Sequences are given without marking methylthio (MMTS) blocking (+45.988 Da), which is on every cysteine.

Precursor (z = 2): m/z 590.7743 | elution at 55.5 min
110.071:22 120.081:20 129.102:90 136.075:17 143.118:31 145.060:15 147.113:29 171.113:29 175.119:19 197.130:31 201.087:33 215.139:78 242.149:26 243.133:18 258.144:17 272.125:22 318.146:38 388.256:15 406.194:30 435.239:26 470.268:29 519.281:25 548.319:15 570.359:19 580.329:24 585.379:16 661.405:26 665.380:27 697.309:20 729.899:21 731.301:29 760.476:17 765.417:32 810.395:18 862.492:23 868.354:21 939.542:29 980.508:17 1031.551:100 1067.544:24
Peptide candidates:
1. GLAAHYCFPR (0.99)
Modifications: only the fixed ones; Precursor mass error: +1.9 ppm; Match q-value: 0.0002; Precursor neutral mass: 1179.534 Da; Stretches of unproven order: G1-L2, Y6-P9
Peaks accounted for:
175.119: y1
731.301: y5
868.354: y6
171.113: b2
242.149: b3
143.118: a2
110.071: imm. H
120.081: imm. F
136.075: imm. Y

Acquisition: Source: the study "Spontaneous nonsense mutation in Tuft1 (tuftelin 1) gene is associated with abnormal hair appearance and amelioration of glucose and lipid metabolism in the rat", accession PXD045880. Organism: Rattus norvegicus. The sample: strain: BXH6 recombinant inbred; material: liver; genotype: wild type. The enzyme used for digestion was trypsin. Run on Orbitrap Exploris 480, fragmented with HCD.